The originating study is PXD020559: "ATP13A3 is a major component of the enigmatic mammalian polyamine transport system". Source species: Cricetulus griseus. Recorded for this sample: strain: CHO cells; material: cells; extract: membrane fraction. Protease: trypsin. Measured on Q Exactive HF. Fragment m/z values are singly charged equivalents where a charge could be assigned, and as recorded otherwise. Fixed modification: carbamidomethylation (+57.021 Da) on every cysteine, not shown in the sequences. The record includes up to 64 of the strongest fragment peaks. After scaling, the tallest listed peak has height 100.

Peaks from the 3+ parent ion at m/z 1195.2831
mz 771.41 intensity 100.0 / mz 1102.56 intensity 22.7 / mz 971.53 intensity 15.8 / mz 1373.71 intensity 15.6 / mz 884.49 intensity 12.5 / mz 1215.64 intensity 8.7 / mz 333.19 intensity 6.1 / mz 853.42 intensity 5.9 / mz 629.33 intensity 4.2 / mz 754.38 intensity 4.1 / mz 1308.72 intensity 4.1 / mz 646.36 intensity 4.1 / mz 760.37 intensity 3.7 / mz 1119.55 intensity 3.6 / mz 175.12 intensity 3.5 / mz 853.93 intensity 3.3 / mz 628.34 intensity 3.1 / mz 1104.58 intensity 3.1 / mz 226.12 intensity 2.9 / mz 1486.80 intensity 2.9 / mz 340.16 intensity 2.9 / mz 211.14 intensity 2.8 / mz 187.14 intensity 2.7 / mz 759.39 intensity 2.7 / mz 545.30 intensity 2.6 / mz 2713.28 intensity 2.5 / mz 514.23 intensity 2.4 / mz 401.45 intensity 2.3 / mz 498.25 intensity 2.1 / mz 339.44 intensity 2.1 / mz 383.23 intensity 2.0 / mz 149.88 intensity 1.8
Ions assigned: y1 at 175.12 | y3 at 333.19 | y7 at 771.41 | y8 at 884.49 | y9 at 971.53 | y10 at 1102.56 | y11 at 1215.64 | y13 at 1373.71 | y14 at 1486.80 | b6 at 646.36 | y7-NH3 at 754.38 | b6-H2O at 628.34 | b6-NH3 at 629.33 | b7-H2O at 759.39 | b7-NH3 at 760.37 | b11-H2O at 1119.55 | a2 at 187.14 | int. IP at 211.14 | int. PQ at 226.12 | int. PQN at 340.16
Suggested sequence: TLFGNLMSSSVSALDTVTTTALGTLMSIPQNVSAR (confidence 90%)
Theoretical neutral mass: 3582.8273 Da; Error: +0.0 ppm; Matched intensity: 87%; Taxon: Cricetulus griseus; Observed mass: 3582.827 Da